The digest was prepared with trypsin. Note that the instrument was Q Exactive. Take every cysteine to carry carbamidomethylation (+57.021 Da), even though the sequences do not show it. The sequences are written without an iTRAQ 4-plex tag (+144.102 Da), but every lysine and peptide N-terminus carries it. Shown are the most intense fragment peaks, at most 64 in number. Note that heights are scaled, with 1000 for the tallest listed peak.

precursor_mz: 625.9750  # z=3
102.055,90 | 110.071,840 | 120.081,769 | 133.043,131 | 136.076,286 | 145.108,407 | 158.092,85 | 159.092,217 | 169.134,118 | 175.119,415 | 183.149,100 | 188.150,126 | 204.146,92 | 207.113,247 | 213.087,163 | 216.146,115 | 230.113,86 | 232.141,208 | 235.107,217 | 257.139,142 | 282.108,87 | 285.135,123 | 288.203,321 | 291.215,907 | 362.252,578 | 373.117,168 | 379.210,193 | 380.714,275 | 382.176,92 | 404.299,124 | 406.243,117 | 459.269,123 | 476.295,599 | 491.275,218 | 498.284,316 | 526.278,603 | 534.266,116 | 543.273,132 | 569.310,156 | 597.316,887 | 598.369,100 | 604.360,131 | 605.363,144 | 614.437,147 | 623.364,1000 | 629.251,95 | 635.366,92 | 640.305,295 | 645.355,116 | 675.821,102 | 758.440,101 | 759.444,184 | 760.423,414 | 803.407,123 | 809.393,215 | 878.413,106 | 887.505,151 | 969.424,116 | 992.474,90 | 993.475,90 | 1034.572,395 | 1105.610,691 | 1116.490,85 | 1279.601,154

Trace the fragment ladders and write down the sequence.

In neutral form, the 3+ precursor at m/z 625.9750 has a mass of 1874.903 Da.

y series read C-terminus first; origin at water plus a proton (19.018):
y1 291.215: +272.197 = K(+144.10)
y2 362.252: +71.037 = A
y3 476.295: +114.043 = N
y4 623.364: +147.069 = F
y5 760.423: +137.059 = H
y 1279.601: +519.178 = unidentified residues
Whole peptide (MH+) minus the last y ion: 596.31 = unidentified residues

The b series goes from the N-terminus, and its starting value is a proton (1.007):
b1 232.141: +231.134 = S with the terminal +144.10
b2 379.210: +147.069 = F
b3 526.278: +147.068 = F
b4 597.316: +71.038 = A
b6 809.393: +212.077 = a gap that fits D + P (order open)
b7 969.424: +160.031 = C(+57.02)
b8 1116.490: +147.066 = F

What the steps support is SFFA[212.077]CFHFNAK; they leave the rest open.

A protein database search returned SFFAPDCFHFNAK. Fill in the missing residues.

The gap of 212.077 is PD, calculated 212.080.
Calculated mass 1874.902 Da; observed 1874.903 Da.

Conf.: confident
Ions assigned:
| m/z | ion |
|---|---|
| 110.071 | imm(H) |
| 120.081 | imm(F) |
| 133.043 | imm(C(cam)) |
| 145.108 | cleaved tag |
| 204.146 | a1 |
| 213.087 | internal PD |
| 232.141 | b1 |
| 257.139 | internal FH-CO |
| 285.135 | internal FH |
| 291.215 | y1 |
| 362.252 | y2 |
| 373.117 | internal PDC |
| 379.210 | b2 |
| 380.714 | y5^2 |
| 459.269 | y3-NH3 |
| 476.295 | y3 |
| 498.284 | a3 |
| 526.278 | b3 |
| 534.266 | y7^2 |
| 597.316 | b4 |
| 623.364 | y4 |
| 640.305 | y9^2 |
| 675.821 | y10^2 |
| 760.423 | y5 |
| 809.393 | b6 |
| 969.424 | b7 |
| 1116.490 | b8 |
| 1279.601 | y9 |